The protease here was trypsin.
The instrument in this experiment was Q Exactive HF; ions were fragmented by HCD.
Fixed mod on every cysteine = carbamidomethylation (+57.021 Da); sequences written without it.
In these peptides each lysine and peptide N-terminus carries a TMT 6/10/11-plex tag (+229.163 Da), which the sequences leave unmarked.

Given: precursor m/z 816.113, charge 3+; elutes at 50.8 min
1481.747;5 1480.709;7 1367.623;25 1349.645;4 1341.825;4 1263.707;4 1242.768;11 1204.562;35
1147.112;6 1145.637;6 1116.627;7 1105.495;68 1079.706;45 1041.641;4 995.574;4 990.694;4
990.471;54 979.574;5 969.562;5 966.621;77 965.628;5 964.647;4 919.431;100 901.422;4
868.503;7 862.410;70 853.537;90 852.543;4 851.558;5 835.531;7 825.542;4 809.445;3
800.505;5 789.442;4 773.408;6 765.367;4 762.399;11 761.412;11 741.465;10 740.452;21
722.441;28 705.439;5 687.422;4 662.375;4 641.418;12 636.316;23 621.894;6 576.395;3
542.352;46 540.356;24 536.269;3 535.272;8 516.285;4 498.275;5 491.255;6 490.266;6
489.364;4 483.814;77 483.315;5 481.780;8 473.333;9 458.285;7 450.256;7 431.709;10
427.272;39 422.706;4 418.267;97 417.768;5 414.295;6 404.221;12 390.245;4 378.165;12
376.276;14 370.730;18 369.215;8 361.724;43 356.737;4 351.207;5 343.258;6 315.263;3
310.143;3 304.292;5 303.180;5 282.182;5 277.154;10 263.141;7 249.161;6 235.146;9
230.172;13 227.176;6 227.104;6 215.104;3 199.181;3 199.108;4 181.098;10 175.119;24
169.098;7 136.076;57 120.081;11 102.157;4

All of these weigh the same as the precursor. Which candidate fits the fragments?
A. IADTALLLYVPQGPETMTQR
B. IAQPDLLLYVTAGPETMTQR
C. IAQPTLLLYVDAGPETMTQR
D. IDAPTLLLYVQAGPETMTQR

Option C: IAQPTLLLYVDAGPETMTQR.

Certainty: high
Marked peaks:
y1 175.12
y2 303.18
y3 404.22
y4 535.27
y5 636.32
y6 765.37
y7 862.41
y7^2 431.71
y8 919.43
y9 990.47
y10 1105.50
y11 1204.56
y12 1367.62
y13 1480.71
b1 343.26
b2 414.30
b3 542.35
b5 740.45
b6 853.54
b7 966.62
b8 1079.71
b9 1242.77
b10 1341.83
y7-H2O^2 422.71
y8-H2O 901.42
b5-H2O 722.44
b6-H2O 835.53
a1 315.26
a6 825.54
int(PT-H2O) 181.10
int(PT) 199.11
int(LL-CO) 199.18
int(VD) 215.10
int(PE) 227.10
int(LL) 227.18
int(YV-CO) 235.15
int(LY-CO) 249.16
int(YV) 263.14
int(LY) 277.15
int(YVD) 378.17
int(LYVD) 491.26
imm(Y) 136.08
cleaved tag 230.17